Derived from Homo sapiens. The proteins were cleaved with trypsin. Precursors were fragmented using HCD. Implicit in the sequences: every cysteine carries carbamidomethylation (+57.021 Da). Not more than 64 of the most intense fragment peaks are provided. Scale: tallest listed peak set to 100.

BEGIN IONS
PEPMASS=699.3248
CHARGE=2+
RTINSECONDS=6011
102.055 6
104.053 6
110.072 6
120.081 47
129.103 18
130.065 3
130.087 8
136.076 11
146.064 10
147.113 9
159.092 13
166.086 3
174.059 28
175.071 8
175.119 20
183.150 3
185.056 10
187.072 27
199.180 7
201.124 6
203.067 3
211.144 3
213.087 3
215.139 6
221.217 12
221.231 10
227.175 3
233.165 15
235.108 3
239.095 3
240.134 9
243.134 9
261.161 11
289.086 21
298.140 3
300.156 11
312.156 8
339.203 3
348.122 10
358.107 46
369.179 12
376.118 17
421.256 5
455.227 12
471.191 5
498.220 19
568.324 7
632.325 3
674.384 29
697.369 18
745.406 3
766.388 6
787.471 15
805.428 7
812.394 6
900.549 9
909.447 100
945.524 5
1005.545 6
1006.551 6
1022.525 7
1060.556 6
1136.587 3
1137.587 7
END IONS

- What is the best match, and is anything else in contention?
  (ac)-MDSLPDEFFVR (almost certain)

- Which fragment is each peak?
  102.06 imm(E)
104.05 imm(M)
120.08 imm(F)
146.06 a_1
174.06 b_1
175.07 int(DS-CO)
175.12 y_1
183.15 int(LP-CO)
185.06 int(DS-H2O)
201.12 int(SL)
203.07 int(DS)
211.14 int(LP)
213.09 int(PD)
289.09 b_2
348.12 a_3
358.11 b_3-H2O
376.12 b_3
421.26 y_3
455.23 y_7++
471.19 b_4-H2O
568.32 y_4
697.37 y_5
812.39 y_6
909.45 y_7
1022.53 y_8

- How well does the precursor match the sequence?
  The expected m/z is 699.3239, making the error +1.2 ppm.